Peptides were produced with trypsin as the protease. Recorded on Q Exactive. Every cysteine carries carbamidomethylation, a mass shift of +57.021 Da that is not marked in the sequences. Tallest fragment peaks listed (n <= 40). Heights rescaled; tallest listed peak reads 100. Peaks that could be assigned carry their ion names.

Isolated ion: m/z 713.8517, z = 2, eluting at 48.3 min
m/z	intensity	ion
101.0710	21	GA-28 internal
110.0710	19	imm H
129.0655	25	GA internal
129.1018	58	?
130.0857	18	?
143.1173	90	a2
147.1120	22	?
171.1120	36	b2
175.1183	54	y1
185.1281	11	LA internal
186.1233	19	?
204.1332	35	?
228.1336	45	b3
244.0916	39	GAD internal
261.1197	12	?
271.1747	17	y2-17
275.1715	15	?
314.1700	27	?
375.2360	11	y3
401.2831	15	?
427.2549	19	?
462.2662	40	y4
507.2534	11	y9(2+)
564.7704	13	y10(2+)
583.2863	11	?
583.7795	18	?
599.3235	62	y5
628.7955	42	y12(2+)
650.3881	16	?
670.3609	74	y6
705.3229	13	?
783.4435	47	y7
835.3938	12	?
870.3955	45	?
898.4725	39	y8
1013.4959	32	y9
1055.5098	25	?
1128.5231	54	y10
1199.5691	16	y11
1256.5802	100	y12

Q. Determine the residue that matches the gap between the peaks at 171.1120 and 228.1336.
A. With a residue mass of 57.0215, glycine (G) matches the gap of 57.0216.

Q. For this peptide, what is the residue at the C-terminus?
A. R (arginine).

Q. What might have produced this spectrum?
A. AVGADDDLAHSSIR
Conf.: high, 99%
Could also be: none in contention

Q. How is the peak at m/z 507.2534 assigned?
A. The identity of the m/z 507.2534 peak is y9(2+): the last 9 residues (DDLAHSSIR), charge 2+.

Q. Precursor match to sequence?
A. m/z (calc) = 713.8497; error = +2.8 ppm.